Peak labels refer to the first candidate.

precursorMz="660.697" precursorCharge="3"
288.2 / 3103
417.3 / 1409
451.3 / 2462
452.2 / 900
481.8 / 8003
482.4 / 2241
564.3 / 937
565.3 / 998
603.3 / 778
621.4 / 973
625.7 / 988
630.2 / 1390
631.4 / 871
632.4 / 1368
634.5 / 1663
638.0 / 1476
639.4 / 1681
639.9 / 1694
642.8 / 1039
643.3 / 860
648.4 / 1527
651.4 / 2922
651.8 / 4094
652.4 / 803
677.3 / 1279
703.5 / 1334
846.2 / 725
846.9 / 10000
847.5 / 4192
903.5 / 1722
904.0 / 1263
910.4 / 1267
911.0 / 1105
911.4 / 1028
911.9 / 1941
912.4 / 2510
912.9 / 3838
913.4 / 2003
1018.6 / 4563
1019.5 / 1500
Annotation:
846.9,b12²⁺
481.8,y7²⁺
1018.6,b7
288.2,y2
903.5,b6 or b13²⁺
639.4,y10²⁺
1019.5,b7 13C
417.3,y3
703.5,b4
677.3,y5
565.3,b8-H2O²⁺
643.3,b9-H2O²⁺
Putative peptide: [+304.2071]-LGVEVTDERPYELR [90%]
Calculated monoisotopic mass: 1979.0648 Da | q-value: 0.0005 | Source protein: NAD-specific glutamate dehydrogenase, large form (KY5_3163c, A0A291Q8Z4) | Protein positions: 619-632 | Taxon: Streptomyces formicae | Measured neutral mass: 1979.069 Da | Residues whose order the peaks leave open: L1-E4, V5-D7, E8-R9, P10-Y11, L13-R14

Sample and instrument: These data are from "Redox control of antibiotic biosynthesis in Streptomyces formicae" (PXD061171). This sample is of Streptomyces formicae origin. Recorded for this sample: material: whole-cell biomass; medium: SFM agar; time: 5 days growth. The peptides result from digestion with trypsin. Which instrument and fragmentation? Orbitrap Eclipse and CID. Fragment masses are of low resolution, good to about 0.5 m/z.